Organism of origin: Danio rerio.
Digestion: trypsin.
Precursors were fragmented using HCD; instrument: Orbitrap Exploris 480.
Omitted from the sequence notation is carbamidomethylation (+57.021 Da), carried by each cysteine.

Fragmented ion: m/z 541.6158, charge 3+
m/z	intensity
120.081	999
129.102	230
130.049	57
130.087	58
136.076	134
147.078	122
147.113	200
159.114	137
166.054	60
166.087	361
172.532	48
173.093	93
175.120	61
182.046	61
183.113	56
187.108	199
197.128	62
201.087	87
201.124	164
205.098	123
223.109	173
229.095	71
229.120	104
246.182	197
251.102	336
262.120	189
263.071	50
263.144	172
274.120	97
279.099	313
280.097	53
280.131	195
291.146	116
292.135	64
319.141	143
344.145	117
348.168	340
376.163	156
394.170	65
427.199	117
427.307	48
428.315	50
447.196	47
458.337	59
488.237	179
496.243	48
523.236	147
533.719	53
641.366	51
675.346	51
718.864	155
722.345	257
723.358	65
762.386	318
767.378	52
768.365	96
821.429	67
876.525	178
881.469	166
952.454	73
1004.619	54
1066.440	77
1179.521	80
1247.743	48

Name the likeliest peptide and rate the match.
VSSDDDKGFVDLVVK
Certainty: 99%
Competing matches: none found

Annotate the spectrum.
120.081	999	imm. F
129.102	230	y1-H2O
130.049	57	?
130.087	58	y1-NH3
136.076	134	?
147.078	122	?
147.113	200	y1
159.114	137	a2
166.054	60	?
166.087	361	?
172.532	48	?
173.093	93	?
175.120	61	?
182.046	61	?
183.113	56	?
187.108	199	b2
197.128	62	?
201.087	87	?
201.124	164	?
205.098	123	?
223.109	173	?
229.095	71	?
229.120	104	?
246.182	197	y2
251.102	336	?
262.120	189	?
263.071	50	?
263.144	172	?
274.120	97	?
279.099	313	?
280.097	53	?
280.131	195	?
291.146	116	?
292.135	64	?
319.141	143	?
344.145	117	?
348.168	340	?
376.163	156	?
394.170	65	?
427.199	117	?
427.307	48	?
428.315	50	?
447.196	47	?
458.337	59	y4
488.237	179	?
496.243	48	?
523.236	147	?
533.719	53	?
641.366	51	?
675.346	51	y12++
718.864	155	y13++
722.345	257	?
723.358	65	?
762.386	318	y14++
767.378	52	?
768.365	96	?
821.429	67	?
876.525	178	y8
881.469	166	?
952.454	73	?
1004.619	54	y9
1066.440	77	?
1179.521	80	?
1247.743	48	?

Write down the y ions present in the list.
y1, y2, y4, y8, y9, y12, y13 and y14.

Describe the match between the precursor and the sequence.
Theoretical m/z = 541.6139, thus error = +3.5 ppm.

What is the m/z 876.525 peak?
Peak m/z 876.525 -> y8: the last 8 residues (GFVDLVVK), charge 1+.

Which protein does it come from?
NADH-cytochrome b5 reductase (cyb5r1, Q7ZVF8), residues 100 to 114 (not unique: other genes encoding it, 1).